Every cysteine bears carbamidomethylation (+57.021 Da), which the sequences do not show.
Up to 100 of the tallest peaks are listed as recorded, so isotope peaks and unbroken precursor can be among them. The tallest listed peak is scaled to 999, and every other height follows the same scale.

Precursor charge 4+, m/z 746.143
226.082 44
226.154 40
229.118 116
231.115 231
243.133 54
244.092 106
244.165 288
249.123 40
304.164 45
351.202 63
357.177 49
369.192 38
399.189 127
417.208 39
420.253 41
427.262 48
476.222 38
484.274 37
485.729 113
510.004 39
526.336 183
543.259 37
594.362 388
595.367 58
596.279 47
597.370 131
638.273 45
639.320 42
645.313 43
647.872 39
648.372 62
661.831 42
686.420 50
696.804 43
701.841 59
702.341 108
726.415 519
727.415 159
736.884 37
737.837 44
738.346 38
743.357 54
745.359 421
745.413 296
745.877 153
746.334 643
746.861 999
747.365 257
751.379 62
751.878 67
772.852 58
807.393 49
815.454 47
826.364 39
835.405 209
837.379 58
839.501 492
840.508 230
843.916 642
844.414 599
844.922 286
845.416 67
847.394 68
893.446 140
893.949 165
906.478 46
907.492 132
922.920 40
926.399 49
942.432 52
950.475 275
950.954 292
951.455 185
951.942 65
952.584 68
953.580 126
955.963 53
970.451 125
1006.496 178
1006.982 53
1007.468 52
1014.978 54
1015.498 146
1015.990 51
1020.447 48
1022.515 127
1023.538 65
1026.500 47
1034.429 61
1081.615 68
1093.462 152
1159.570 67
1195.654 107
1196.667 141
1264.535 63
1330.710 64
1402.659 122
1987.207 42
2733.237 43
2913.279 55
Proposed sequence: KQVAVAELLENVGQVNEHDGGAQPGPVPK via the M+1 peak
P(correct): 0.90
Elemental formula: C129H210N38O43; Explained intensity: 52%; Protein match: Wolframin (WFS1, O76024); Species: Homo sapiens; Neutral mass: 2980.543 Da (M+1 peak)
Peaks accounted for:
m/z 244.165: y2
m/z 594.362: y6
m/z 907.492: y10
m/z 1022.515: y11
m/z 1159.570: y12
m/z 1402.659: y14
m/z 701.841: y14++
m/z 751.379: y15++
m/z 843.916: y17++
m/z 893.446: y18++
m/z 950.475: y19++
m/z 1014.978: y20++
m/z 427.262: b4
m/z 526.336: b5
m/z 597.370: b6
m/z 726.415: b7
m/z 839.501: b8
m/z 420.253: b8++
m/z 952.584: b9
m/z 1081.615: b10
m/z 1195.654: b11
m/z 647.872: b12++
m/z 226.154: y2-H2O
m/z 835.405: y17-NH3++
m/z 1006.496: y20-NH3++
m/z 226.082: EN-H2O internal
m/z 243.133: EL internal
m/z 244.092: EN internal
m/z 351.202: PGPV internal
m/z 357.177: LEN internal
m/z 595.367: y6 iso1
m/z 648.372: b12++ iso1
m/z 702.341: y14++ iso1
m/z 727.415: b7 iso1
m/z 751.878: y15++ iso1
m/z 840.508: b8 iso1
m/z 844.414: y17++ iso1
m/z 844.922: y17++ iso2
m/z 845.416: y17++ iso3
m/z 893.949: y18++ iso1
m/z 953.580: b9 iso1
m/z 1196.667: b11 iso1

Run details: The sample under study is from Homo sapiens. Sample conditions: run type: fraction series; strain: MHCC97H; material: cells; health: hepatocellular carcinoma; method: Q Exactive, data-dependent LC-MS/MS; fraction: fraction 6. Fragmentation type: HCD.